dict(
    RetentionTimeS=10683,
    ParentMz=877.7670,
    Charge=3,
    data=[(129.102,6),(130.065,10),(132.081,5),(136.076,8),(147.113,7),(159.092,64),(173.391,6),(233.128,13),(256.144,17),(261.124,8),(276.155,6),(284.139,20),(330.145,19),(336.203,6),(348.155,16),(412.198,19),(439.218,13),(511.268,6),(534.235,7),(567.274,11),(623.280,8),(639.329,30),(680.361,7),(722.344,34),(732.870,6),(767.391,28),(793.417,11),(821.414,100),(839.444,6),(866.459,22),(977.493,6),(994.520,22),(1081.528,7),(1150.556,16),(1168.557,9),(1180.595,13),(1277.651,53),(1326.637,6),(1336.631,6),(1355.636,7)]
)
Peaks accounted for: y1 +K at 147.113, y2 +E at 276.155, y3 +Y at 439.218, y4 +Q at 567.274, y4++ at 284.139, y5 +L at 680.361, y6 +S at 767.391, y7 +V at 866.459, y8 +Q at 994.520, y9 +W at 1180.595, y10 +P at 1277.651, y10++ at 639.329, b3 +VVH at 336.203, b7 at 722.344, b8 +V at 821.414, b10 +PY at 1081.528, b11 +S at 1168.557, y1-H2O at 129.102, y8-NH3 at 977.493, b11-H2O at 1150.556, b12-H2O at 1336.631, a8 at 793.417, PY-CO internal at 233.128, PY internal at 261.124, PYS-H2O internal at 330.145, PYS internal at 348.155, PWQ internal at 412.198, PWQV internal at 511.268, PYSW internal at 534.235, Imm-Y at 136.076, Imm-W at 159.092
Rank 1: VVHGE(me)DAVPYSWPWQVSLQYEK
Match probability: 45%
Also possible: VVHGED(me)AVPYSWPWQVSLQYEK (45%)
The fragments leave the site open.
Observed mass: 2630.279 Da

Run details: Sample details: organism: human gut microbiota; material: fecal microbes (stool). The protease used was trypsin. Recorded with HCD fragmentation (instrument: Orbitrap Fusion).